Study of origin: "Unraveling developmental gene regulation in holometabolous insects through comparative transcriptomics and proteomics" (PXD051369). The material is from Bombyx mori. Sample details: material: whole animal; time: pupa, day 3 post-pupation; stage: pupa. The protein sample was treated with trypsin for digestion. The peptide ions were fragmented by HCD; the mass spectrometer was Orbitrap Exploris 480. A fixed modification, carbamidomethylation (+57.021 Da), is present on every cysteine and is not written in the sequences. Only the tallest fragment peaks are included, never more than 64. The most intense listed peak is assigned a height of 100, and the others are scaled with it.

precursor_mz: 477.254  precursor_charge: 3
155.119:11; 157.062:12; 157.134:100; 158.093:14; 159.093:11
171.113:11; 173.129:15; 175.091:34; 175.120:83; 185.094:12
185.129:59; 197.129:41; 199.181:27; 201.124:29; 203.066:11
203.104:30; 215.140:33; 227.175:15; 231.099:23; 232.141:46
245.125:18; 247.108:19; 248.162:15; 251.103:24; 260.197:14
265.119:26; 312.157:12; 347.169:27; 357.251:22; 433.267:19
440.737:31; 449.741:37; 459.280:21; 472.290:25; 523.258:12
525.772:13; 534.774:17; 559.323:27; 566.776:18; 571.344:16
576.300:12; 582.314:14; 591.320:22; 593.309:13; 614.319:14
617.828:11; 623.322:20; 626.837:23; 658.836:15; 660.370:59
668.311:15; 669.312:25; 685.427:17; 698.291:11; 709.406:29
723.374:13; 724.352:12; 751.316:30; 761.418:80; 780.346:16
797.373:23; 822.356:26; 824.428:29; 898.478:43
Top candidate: LALSM(ox)HTTSPTVR
ID confidence: confident
Mods: oxidation on M5; Calculated monoisotopic mass: 1428.7395 Da; Matched intensity: 43%; Protein match: UDP-glucose:glycoprotein glucosyltransferase (A0A8R2R505); Residues: 112-124; Species: Bombyx mori; Precursor neutral mass: 1428.740 Da; Order not shown by the fragments: P10-V12
Interpreted peaks: a2 157.134, y1 175.120, y7 761.418, y6 660.370, b2 185.129, y8 898.478, y8²⁺ 449.741, y8-H2O²⁺ 440.737, y5 559.323, y4 472.290, y12-CH4SO²⁺ 626.837, y11-CH4SO²⁺ 591.320, y11²⁺ 623.322, y10²⁺ 566.776, y10-CH4SO²⁺ 534.774, y12²⁺ 658.836, y1-NH3 158.093, y11-H2O²⁺ 614.319, y9²⁺ 523.258